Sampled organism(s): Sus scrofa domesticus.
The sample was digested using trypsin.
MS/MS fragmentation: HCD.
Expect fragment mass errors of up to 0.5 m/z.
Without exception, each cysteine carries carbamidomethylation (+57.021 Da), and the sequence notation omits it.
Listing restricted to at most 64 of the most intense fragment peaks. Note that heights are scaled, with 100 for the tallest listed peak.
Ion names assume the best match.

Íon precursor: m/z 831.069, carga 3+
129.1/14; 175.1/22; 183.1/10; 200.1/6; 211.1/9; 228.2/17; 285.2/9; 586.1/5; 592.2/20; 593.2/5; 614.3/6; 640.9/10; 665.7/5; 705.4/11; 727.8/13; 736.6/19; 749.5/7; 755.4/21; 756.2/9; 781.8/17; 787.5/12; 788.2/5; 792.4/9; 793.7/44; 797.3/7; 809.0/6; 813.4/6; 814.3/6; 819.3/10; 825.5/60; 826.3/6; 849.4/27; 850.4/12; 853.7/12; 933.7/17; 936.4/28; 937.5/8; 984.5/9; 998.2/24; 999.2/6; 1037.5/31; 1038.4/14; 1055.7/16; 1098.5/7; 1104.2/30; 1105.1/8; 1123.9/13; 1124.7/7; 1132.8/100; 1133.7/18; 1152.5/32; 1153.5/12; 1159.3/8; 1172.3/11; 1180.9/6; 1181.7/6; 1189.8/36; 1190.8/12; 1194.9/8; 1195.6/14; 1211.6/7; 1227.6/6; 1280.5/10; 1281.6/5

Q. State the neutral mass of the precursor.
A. 2490.185 Da = 3 × (m/z − 1.00728).

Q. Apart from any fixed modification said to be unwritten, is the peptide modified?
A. None.

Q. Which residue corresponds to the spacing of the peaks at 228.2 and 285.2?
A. A gap of 57.0 fits glycine (G), residue mass 57.0.

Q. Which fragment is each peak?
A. 175.1 (y1) | 592.2 (y5) | 705.4 (y6) | 792.4 (y7) | 849.4 (y8) | 936.4 (y9) | 1037.5 (y10) | 1152.5 (y11) | 1280.5 (y12) | 640.9 (y12^2) | 853.7 (y16^2) | 933.7 (y17^2) | 998.2 (y18^2) | 665.7 (y18^3) | 1055.7 (y19^2) | 1104.2 (y20^2) | 736.6 (y20^3) | 1132.8 (y21^2) | 755.4 (y21^3) | 1189.8 (y22^2) | 793.7 (y22^3) | 228.2 (b2) | 285.2 (b3) | 1098.5 (b10) | 1211.6 (b11) | 727.8 (b13^2) | 1159.3 (b22^2) | 211.1 (b2-NH3) | 200.1 (a2) | 593.2 (y5 isotope) | 937.5 (y9 isotope) | 1038.4 (y10 isotope) | 1153.5 (y11 isotope) | 1281.6 (y12 isotope)

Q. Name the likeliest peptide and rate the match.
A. INGPDECGRVIKDTSGSISNTDR
Match confidence: high
Also possible: nothing close

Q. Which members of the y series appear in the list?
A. y1, y5, y6, y7, y8, y9, y10, y11, y12, y16, y17, y18, y19, y20, y21 and y22.